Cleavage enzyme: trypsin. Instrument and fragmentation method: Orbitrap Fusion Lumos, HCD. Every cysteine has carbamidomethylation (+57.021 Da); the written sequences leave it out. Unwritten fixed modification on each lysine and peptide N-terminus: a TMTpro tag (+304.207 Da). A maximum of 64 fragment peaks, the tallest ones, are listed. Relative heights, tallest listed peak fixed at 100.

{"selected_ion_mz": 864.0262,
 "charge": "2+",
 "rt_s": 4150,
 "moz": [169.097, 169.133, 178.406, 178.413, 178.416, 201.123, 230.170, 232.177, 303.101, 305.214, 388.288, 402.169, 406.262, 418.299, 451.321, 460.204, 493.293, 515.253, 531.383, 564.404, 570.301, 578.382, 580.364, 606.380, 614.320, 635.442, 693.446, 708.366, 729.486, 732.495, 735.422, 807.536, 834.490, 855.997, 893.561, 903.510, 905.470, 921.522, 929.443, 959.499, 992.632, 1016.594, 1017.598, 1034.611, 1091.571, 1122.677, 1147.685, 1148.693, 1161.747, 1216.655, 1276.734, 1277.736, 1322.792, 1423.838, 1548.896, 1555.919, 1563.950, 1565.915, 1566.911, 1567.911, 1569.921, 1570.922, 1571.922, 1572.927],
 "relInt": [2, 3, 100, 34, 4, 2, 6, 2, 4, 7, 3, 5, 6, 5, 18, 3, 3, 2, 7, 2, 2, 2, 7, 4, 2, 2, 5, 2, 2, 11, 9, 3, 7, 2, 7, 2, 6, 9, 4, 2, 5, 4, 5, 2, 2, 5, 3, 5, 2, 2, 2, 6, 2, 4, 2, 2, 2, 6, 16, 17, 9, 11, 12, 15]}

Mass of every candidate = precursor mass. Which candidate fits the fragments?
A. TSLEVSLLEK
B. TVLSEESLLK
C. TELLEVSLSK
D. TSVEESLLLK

The answer is A.

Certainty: 0.99
Peak annotations: [(305.214, "whole tag"), (406.262, "b1"), (451.321, "y1"), (493.293, "b2"), (578.382, "a3"), (580.364, "y2"), (606.380, "b3"), (693.446, "y3"), (735.422, "b4"), (834.490, "b5"), (893.561, "y5"), (903.510, "b6-H2O"), (921.522, "b6"), (992.632, "y6"), (1016.594, "b7-H2O"), (1017.598, "b7-H2O M+1"), (1034.611, "b7"), (1147.685, "b8"), (1276.734, "b9")]